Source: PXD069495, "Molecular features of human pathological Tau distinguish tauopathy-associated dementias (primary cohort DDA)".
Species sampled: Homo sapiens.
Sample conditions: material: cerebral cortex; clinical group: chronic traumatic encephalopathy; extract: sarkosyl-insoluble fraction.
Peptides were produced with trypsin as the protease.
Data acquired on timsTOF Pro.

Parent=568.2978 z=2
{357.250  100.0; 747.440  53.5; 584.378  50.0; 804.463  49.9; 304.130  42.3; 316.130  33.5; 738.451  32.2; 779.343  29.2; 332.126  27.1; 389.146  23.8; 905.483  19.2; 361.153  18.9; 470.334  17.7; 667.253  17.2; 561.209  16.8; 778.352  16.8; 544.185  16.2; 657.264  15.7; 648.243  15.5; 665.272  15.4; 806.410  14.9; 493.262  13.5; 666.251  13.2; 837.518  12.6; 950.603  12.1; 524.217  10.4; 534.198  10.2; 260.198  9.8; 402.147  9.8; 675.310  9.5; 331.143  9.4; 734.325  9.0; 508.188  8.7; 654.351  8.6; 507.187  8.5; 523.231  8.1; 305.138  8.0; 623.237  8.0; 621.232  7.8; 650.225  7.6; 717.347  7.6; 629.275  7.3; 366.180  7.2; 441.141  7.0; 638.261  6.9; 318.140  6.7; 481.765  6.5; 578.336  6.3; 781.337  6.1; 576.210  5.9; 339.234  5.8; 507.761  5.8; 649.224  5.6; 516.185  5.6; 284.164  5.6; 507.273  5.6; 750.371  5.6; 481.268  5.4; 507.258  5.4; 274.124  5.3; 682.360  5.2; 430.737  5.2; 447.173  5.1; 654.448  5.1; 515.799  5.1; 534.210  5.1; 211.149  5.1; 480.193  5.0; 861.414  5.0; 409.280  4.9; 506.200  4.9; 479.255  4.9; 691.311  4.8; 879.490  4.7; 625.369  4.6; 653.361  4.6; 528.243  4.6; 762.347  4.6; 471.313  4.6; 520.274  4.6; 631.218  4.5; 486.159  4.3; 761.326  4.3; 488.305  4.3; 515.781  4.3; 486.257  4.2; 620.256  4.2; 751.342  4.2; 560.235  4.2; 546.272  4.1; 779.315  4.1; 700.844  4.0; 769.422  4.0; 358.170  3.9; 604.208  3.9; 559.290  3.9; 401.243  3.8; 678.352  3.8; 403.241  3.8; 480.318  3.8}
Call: SN(-17.03)FGYNIPLK (prob. 70%)
Measured neutral mass: 1134.581 Da
Fragment matches: y2 = 260.198 | a3 = 304.130 | b3 = 332.126 | y3 = 357.250 | a4 = 361.153 | b4 = 389.146 | y4 = 470.334 | b5-H2O = 534.198 | parent-H2O^2 = 559.290 | y5 = 584.378 | a6 = 638.261 | b6-H2O = 648.243 | b6-NH3 = 649.224 | b6 = 666.251 | y6 = 747.440 | a7 = 751.342 | b7-H2O = 761.326 | b7 = 779.343 | y7 = 804.463